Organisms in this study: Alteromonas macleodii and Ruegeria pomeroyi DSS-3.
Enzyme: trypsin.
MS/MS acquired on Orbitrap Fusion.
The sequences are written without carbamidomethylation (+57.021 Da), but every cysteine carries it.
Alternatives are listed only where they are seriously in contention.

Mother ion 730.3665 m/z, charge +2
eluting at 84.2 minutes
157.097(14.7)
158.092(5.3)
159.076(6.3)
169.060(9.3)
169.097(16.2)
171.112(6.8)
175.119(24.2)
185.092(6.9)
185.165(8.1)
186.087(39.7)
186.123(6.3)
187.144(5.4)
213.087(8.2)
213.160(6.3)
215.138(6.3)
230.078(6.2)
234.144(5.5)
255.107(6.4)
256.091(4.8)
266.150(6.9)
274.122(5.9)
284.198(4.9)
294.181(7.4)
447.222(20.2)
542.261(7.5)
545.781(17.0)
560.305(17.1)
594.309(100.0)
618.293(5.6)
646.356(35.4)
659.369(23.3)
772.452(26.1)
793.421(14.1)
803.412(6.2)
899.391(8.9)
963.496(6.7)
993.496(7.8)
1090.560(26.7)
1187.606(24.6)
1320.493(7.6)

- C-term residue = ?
  K, that is, lysine.

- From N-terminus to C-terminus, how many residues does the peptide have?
  It has 14 residues.

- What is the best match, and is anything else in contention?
  1. NASPPAEFPPASFK (very strong, 99%)

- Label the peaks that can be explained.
  157.097: SP-CO internal, 158.092: a2, 169.060: b2-NH3, 169.097: PA internal, 185.092: SP internal, 186.087: b2, 255.107: b3-H2O, 256.091: b3-NH3, 266.150: PPA internal, 294.181: y2, 542.261: PPAEF internal, 545.781: y10++, 594.309: y11++, 646.356: y6, 793.421: y7, 993.496: y9, 1090.560: y10, 1187.606: y11
Likely co-fragmented peptide: ASFTPHM[+15.9949]DMGDNVIVINADK [z=3] - 159.076: b2, 447.222: y4, 560.305: y5, 659.369: y6, 772.452: y7, 1320.493: b12